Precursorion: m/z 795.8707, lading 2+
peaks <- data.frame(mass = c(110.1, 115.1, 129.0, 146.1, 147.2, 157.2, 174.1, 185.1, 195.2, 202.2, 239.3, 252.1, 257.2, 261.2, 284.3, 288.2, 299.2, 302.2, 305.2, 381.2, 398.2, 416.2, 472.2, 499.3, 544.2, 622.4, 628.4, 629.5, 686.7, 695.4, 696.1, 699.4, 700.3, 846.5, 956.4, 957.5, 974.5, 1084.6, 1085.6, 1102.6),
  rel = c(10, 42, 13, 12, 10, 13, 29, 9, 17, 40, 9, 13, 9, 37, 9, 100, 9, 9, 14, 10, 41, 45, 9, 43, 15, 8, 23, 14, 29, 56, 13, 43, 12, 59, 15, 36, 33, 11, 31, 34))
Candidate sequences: {"SNPW[+3.9949]QQFAETHNK": "90%"}
Chemical formula: C69H99N21O23 | Monoisotopic mass: 1589.7223 Da | Share of listed intensity explained: 57% | Measured neutral mass: 1589.727 Da | Residues the ladder does not order: S1-N2
Labelled peaks:
ion	m/z
Imm-H	110.1
y1	147.2
a2	174.1
b2-NH3	185.1
b2	202.2
y2	261.2
b3	299.2
y3-NH3	381.2
y3	398.2
b4-NH3	472.2
y4	499.3
y5	628.4
y11^2+	695.4
y6	699.4
y6 isotope	700.3
y7	846.5
y8-H2O	956.4
y8	974.5
y9-H2O	1084.6
y9-NH3	1085.6
y9	1102.6

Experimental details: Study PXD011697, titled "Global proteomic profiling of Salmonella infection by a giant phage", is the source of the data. The sample was prepared from Salmonella phage SPN3US. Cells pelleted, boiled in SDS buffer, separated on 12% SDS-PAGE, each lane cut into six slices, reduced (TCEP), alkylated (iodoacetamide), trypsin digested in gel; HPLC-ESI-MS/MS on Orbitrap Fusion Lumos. Recorded for this sample: material: cells; medium: M9CA medium with glucose. The proteins had been digested by trypsin. Instrument of acquisition: Orbitrap Fusion Lumos. Fragment masses are of low resolution, good to about 0.5 m/z.